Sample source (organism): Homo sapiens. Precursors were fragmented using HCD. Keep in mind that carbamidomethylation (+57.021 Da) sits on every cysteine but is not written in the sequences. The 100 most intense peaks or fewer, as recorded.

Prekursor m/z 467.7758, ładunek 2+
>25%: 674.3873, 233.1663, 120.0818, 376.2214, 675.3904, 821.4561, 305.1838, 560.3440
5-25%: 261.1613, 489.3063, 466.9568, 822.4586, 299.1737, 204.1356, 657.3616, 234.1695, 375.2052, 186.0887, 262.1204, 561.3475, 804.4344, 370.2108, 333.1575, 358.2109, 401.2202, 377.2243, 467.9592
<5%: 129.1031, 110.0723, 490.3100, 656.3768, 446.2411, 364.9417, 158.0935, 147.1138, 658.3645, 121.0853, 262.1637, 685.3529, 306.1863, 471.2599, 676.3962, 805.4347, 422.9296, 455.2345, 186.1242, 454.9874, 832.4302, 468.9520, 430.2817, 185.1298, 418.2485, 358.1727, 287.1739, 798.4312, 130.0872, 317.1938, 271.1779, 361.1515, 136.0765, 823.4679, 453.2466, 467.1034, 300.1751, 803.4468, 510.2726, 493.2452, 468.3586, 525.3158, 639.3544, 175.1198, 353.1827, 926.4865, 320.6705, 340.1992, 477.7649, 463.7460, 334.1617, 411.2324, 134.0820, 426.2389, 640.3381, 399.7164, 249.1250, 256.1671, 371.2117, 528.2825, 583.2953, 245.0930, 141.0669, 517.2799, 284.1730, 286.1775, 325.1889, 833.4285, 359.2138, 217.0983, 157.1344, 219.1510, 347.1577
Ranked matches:
1) LFNAIATGK [firm]
Modifications: none | Molecular formula: C43H71N11O12 | Theoretical neutral mass: 933.5284 Da | Mass error: +9.3 ppm | Share of listed intensity explained: 85% | From protein: Catalase (CAT, P04040) | Residues: 265-273 | Organism: Homo sapiens | Precursor neutral mass: 933.537 Da
What each peak is: 147.1138 [y1] | 204.1356 [y2] | 305.1838 [y3] | 376.2214 [y4] | 489.3063 [y5] | 560.3440 [y6] | 674.3873 [y7] | 821.4561 [y8] | 411.2324 [y8 2+] | 261.1613 [b2] | 375.2052 [b3] | 446.2411 [b4] | 129.1031 [y1-H2O] | 130.0872 [y1-NH3] | 186.1242 [y2-H2O] | 287.1739 [y3-H2O] | 358.2109 [y4-H2O] | 656.3768 [y7-H2O] | 657.3616 [y7-NH3] | 803.4468 [y8-H2O] | 804.4344 [y8-NH3] | 233.1663 [a2] | 418.2485 [a4] | 157.1344 [int AI-CO] | 158.0935 [int NA-CO] | 185.1298 [int AI] | 186.0887 [int NA] | 256.1671 [int AIA] | 262.1204 [int FN] | 286.1775 [int IAT] | 299.1737 [int NAI] | 333.1575 [int FNA] | 370.2108 [int NAIA] | 120.0818 [immonium F] | 121.0853 [immonium F isotope] | 234.1695 [a2 isotope] | 262.1637 [b2 isotope] | 300.1751 [int NAI isotope] | 306.1863 [y3 isotope] | 334.1617 [int FNA isotope] | 359.2138 [y4-H2O isotope] | 371.2117 [int NAIA isotope] | 377.2243 [y4 isotope] | 490.3100 [y5 isotope] | 561.3475 [y6 isotope] | 658.3645 [y7-NH3 isotope] | 675.3904 [y7 isotope] | 676.3962 [y7 2nd isotope] | 805.4347 [y8-NH3 isotope] | 822.4586 [y8 isotope] | 823.4679 [y8 2nd isotope]